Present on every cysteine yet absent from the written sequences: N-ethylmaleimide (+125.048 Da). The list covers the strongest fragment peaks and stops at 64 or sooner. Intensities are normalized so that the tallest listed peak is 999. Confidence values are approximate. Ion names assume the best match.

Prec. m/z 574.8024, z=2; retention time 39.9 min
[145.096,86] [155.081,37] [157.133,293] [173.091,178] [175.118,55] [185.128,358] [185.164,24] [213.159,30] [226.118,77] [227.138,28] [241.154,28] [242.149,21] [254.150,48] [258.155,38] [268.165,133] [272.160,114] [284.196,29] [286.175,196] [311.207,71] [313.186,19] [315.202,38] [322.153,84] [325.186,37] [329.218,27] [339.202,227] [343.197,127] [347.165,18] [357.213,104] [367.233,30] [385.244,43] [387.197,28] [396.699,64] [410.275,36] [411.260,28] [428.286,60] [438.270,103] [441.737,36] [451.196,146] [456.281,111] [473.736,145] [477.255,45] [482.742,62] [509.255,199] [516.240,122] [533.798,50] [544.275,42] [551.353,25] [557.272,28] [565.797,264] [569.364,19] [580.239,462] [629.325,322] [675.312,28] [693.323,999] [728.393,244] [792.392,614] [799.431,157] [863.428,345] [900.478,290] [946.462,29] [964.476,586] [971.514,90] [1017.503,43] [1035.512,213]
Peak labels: 175.12 y1 +R, 322.15 y2 +M(ox), 451.20 y3 +E, 580.24 y4 +E, 693.32 y5 +L, 347.17 y5(2+), 792.39 y6 +V, 396.70 y6(2+), 863.43 y7 +A, 964.48 y8 +T, 482.74 y8(2+), 1035.51 y9 +A, 185.13 b2 +IA, 286.18 b3 +T, 357.21 b4 +A, 456.28 b5 +V, 569.36 b6 +L, 258.16 y2-CH4SO, 387.20 y3-CH4SO, 516.24 y4-CH4SO, 629.33 y5-CH4SO, 675.31 y5-H2O, 728.39 y6-CH4SO, 799.43 y7-CH4SO, 900.48 y8-CH4SO, 946.46 y8-H2O, 473.74 y8-H2O(2+), 971.51 y9-CH4SO, 1017.50 y9-H2O, 509.26 y9-H2O(2+), 268.17 b3-H2O, 339.20 b4-H2O, 438.27 b5-H2O, 551.35 b6-H2O, 157.13 a2, 329.22 a4, 428.29 a5, 565.80 prec-H2O(2+), 145.10 AT-CO internal, 155.08 AT-H2O internal, 173.09 AT internal, 185.16 VL-CO internal, 213.16 VL internal, 254.15 TAV-H2O internal, 272.16 TAV internal, 284.20 AVL internal, 343.20 ATAV internal, 385.24 TAVL internal
Peptide: IATAVLEEM(ox)R
P(correct): 99%
Modified residues: oxidation on M9; Matched intensity: 93%; Backbone bonds with an ion: 9 of 9; Taxon: Rhodotorula toruloides; Precursor neutral mass: 1147.590 Da; Stretches of unproven order: none

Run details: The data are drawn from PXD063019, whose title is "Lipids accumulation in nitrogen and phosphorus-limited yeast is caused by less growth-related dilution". The study's record names Yarrowia lipolytica and Rhodotorula toruloides. Experimental condition: strain: IFO0880; material: cells; method: label-free data-dependent acquisition, Orbitrap Fusion Lumos. The digest was prepared with trypsin. Fragmentation was carried out by HCD.